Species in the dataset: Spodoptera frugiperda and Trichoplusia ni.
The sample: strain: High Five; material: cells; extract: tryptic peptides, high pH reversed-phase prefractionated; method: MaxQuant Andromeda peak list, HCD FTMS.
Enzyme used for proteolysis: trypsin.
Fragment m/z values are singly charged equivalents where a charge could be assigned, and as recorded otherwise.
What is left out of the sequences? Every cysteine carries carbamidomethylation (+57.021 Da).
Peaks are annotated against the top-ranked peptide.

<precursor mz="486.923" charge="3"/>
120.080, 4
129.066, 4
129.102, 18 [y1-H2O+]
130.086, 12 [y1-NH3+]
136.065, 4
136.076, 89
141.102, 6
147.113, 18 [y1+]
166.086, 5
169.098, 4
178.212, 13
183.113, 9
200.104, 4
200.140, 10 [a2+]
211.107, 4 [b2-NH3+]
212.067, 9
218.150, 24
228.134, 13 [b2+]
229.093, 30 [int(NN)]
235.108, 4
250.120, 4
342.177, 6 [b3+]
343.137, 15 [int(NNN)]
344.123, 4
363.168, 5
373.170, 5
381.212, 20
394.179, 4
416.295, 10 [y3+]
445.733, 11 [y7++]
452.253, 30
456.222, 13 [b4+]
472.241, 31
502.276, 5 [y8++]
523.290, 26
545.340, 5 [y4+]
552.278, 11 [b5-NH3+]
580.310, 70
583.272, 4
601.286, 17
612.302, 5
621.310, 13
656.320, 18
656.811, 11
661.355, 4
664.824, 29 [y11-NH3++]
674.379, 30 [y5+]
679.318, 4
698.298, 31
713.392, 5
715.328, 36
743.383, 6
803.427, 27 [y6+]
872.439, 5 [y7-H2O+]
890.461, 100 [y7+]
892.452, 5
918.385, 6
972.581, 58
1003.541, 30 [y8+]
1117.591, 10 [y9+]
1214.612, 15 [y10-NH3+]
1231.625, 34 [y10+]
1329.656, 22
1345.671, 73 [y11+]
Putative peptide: INNNLSEEERIK (very high, 99%)
Modifications: none; Theoretical neutral mass: 1457.7474 Da; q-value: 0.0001; Source protein: Elongation factor Tu (LOC113491704, A0A7E5V8K9); Species: Trichoplusia ni; Observed mass: 1457.747 Da; Residues whose order the peaks leave open: R10-I11